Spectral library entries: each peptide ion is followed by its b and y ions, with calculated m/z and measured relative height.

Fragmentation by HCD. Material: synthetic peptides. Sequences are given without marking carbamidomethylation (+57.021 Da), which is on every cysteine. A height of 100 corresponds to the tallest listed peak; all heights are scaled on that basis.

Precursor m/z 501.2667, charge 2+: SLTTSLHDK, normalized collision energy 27
```text
914.494  1 [y8]
855.421  3 [b8]
801.410  100 [y7]
740.394  3 [b7]
700.362  30 [y6]
603.335  1 [b6]
599.315  18 [y5]
512.283  10 [y4]
490.251  1 [b5]
457.751  9 [y8 2+]
403.219  1 [b4]
401.209  27 [y7 2+]
399.199  11 [y3]
350.685  1 [y6 2+]
302.171  8 [b3]
262.140  10 [y2]
201.123  42 [b2]
147.113  5 [y1]
```

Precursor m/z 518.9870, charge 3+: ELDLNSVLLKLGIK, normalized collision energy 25
```text
1084.709  1 [y10]
970.666  1 [y9]
883.634  2 [y8]
784.565  8 [y7]
713.456  4 [y13 2+]
672.320  1 [b6]
671.481  4 [y6]
656.914  100 [y12 2+]
599.400  40 [y11 2+]
558.397  3 [y5]
542.858  99 [y10 2+]
485.837  36 [y9 2+]
442.321  4 [y8 2+]
430.302  2 [y4]
392.786  5 [y7 2+]
358.161  1 [b3]
336.244  2 [y6 2+]
317.218  1 [y3]
279.702  2 [y5 2+]
260.197  1 [y2]
243.134  3 [b2]
159.113  1 [y3 2+]
147.113  2 [y1]
```

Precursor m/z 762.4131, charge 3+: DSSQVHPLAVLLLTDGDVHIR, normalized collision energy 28
```text
1260.695  23 [b12]
1147.611  44 [b11]
1138.621  12 [y10]
1034.526  47 [b10]
1025.537  38 [y9]
999.518  3 [b19 2+]
935.458  17 [b9]
934.541  3 [y17 2+]
912.453  100 [y8]
885.007  9 [y16 2+]
864.421  4 [b8]
816.478  9 [y15 2+]
811.406  50 [y7]
737.917  7 [b14 2+]
696.379  38 [y6]
654.284  12 [b6]
639.357  8 [y5]
630.851  22 [b12 2+]
626.356  5 [y11 2+]
574.309  52 [b11 2+]
569.814  10 [y10 2+]
524.330  15 [y4]
517.767  23 [b10 2+]
517.225  3 [b5]
513.272  20 [y9 2+]
468.233  7 [b9 2+]
456.730  18 [y8 2+]
425.262  12 [y3]
418.157  5 [b4]
406.206  4 [y7 2+]
348.693  10 [y6 2+]
288.203  10 [y2]
262.669  4 [y4 2+]
203.066  2 [b2]
175.119  16 [y1]
```